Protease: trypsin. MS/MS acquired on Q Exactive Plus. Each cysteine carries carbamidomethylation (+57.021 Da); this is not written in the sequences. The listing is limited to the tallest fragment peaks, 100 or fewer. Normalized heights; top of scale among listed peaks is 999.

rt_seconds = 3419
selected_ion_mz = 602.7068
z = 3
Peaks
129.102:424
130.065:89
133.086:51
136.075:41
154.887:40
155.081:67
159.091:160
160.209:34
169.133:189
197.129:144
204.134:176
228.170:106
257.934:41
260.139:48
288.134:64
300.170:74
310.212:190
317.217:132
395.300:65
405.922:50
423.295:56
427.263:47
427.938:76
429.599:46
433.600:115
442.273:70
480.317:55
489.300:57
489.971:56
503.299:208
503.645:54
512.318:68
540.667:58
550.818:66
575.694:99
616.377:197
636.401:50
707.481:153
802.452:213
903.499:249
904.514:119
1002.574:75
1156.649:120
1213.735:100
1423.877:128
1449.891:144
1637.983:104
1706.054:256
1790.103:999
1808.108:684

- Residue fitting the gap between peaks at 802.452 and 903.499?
  Subtraction gives 101.047, which matches the residue mass of threonine (T) (101.048).

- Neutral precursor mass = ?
  Neutral mass = 3 × (m/z − 1.00728) = 1805.099 Da.

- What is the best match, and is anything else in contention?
  VKPVLLGPVTWLWLGK
Conf.: 0.99

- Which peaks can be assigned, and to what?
  y2 at 204.134; y3 at 317.217; y4 at 503.299; y5 at 616.377; y6 at 802.452; y7 at 903.499; y8 at 1002.574; y10 at 1156.649; b2 at 228.170; b7 at 707.481; y1-H2O at 129.102; internal-PVL at 310.212; internal-PVLL at 423.295; internal-PVLLG at 480.317; Imm-W at 159.091

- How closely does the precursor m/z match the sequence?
  Theoretical m/z 602.7062; mass error +1.0 ppm.

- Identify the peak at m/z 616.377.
  Peak m/z 616.377 -> y5: the last 5 residues (LWLGK), charge 1+.